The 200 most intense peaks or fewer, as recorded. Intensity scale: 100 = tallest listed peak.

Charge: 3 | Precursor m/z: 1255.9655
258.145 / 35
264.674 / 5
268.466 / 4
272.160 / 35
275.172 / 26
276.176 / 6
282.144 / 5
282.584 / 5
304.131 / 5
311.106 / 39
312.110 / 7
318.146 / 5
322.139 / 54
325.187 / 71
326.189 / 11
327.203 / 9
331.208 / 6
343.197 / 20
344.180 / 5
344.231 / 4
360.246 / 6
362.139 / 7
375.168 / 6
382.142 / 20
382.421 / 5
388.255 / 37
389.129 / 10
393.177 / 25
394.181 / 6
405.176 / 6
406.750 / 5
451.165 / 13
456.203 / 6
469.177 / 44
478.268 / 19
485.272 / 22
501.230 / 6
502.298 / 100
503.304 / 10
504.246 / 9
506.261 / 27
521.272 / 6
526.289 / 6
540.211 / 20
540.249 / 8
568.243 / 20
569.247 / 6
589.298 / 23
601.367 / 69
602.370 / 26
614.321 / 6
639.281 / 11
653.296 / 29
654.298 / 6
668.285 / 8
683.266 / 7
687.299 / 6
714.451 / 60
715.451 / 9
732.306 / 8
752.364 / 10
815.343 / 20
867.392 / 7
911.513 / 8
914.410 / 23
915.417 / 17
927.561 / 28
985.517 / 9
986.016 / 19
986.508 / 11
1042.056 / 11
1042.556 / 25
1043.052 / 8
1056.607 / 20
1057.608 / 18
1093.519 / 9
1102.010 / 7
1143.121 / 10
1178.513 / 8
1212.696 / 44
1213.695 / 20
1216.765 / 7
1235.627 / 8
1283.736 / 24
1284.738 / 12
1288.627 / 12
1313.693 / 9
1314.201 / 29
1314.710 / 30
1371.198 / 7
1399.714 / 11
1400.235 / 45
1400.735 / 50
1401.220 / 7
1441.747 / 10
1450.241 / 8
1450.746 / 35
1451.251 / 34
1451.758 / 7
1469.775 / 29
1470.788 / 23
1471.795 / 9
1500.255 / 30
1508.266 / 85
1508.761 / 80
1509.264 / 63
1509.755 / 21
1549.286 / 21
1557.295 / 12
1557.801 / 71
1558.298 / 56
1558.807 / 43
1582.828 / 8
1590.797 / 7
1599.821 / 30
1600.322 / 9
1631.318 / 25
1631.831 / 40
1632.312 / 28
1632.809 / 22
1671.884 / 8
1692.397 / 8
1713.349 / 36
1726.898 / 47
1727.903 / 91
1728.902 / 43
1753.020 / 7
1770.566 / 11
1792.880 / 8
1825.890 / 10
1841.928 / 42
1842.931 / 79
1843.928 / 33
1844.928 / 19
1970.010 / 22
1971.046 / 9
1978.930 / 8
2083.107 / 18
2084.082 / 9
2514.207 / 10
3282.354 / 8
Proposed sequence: AISAYM(ox)VDTGDTELTVLKS(-h2o)GAEGSSEVENVIVNLQK
Conf.: 20%
Close rivals: AISAYM(ox)VDTGDTELTVLKSGAEGS(-h2o)SEVENVIVNLQK, 20%; AISAYM(ox)VDTGDTELTVLKSGAEGSS(-h2o)EVENVIVNLQK, 20%; AISAYM(ox)VDTGDTELTVLKSGAE(-h2o)GSSEVENVIVNLQK, 15%
The doubt is over which residue is modified.
Precursor neutral mass: 3764.875 Da
Assignments for the first candidate: 258.145 = y(2)-NH3; 272.160 = b(3); 275.172 = y(2); 276.176 = y(2) M+1; 304.131 = internal-SAY-H2O; 322.139 = internal-SAY; 325.187 = b(4)-H2O; 326.189 = b(4)-H2O M+1; 327.203 = internal-NVI; 343.197 = b(4); 344.180 = internal-TEL; 362.139 = internal-M(ox)VD; 382.142 = internal-AYM(ox); 388.255 = y(3); 389.129 = internal-DTGD; 469.177 = internal-SAYM(ox); 478.268 = a(5); 485.272 = y(4)-NH3; 502.298 = y(4); 503.304 = y(4) M+1; 506.261 = b(5); 589.298 = b(6)-CH4SO; 601.367 = y(5); 602.370 = y(5) M+1; 653.296 = b(6); 654.298 = b(6) M+1; 714.451 = y(6); 715.451 = y(6) M+1; 752.364 = b(7); 867.392 = b(8); 927.561 = y(8); 985.517 = y(19) 2+; 986.016 = y(19) 2+ M+1; 1042.056 = y(20) 2+; 1042.556 = y(20) 2+ M+1; 1043.052 = y(20) 2+ M+2; 1056.607 = y(9); 1057.608 = y(9) M+1; 1313.693 = y(25) 2+; 1399.714 = y(27) 2+; 1441.747 = y(13)-NH3; 1450.241 = y(28) 2+; 1557.295 = y(30) 2+; 1841.928 = y(18); 1842.931 = y(18) M+1; 1843.928 = y(18) M+2; 1844.928 = y(18) M+3; 1970.010 = y(19); 2083.107 = y(20)

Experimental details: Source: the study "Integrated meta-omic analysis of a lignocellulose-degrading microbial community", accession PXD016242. Experimental condition: organism: SEM1b microbial consortium (Ruminiclostridium thermocellum, Coprothermobacter proteolyticus, Methanothermobacter thermautotrophicus and others); material: cells from culture; medium: spruce cellulose medium; time: 13 h. Proteins were cut into peptides with trypsin. Acquisition: HCD on Q Exactive.